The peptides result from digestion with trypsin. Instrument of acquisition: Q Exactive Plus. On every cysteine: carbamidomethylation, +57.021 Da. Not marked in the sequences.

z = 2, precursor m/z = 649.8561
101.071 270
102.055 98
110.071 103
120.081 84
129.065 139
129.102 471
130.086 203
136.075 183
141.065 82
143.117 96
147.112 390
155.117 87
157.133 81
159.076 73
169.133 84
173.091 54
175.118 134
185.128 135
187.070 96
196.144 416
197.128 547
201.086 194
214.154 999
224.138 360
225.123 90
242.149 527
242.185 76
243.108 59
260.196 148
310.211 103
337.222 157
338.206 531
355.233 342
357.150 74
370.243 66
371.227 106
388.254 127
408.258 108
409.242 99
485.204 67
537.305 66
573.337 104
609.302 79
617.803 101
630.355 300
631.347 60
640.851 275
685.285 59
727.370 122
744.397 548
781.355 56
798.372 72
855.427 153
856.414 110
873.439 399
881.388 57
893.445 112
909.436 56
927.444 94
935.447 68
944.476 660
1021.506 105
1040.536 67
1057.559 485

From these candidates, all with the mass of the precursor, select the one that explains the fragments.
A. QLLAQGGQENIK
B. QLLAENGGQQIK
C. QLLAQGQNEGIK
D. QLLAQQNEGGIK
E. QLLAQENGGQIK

Answer: B, QLLAENGGQQIK. Counting the matched b and y ions gives 8 for A, 11 for B, 7 for C, 7 for D and 8 for E.

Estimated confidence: 0.99
Matched peaks:
a1 101.07
imm(E) 102.06
y1-H2O 129.10
y1-NH3 130.09
y1 147.11
int LA-CO 157.13
int AE-CO 173.09
int LA 185.13
int AE 201.09
a2 214.15
b2-H2O 224.14
b2-NH3 225.12
b2 242.15
y2-H2O 242.19
int GGQ 243.11
y2 260.20
b3-H2O 337.22
b3-NH3 338.21
b3 355.23
int NGGQ 357.15
y3-H2O 370.24
y3-NH3 371.23
y3 388.25
b4-H2O 408.26
b4-NH3 409.24
b5-H2O 537.31
y5 573.34
y6 630.36
parent-H2O++ 640.85
y7-NH3 727.37
y7 744.40
y8-H2O 855.43
y8-NH3 856.41
y8 873.44
b9-H2O 893.45
y9-NH3 927.44
y9 944.48
b10-H2O 1021.51
y10-NH3 1040.54
y10 1057.56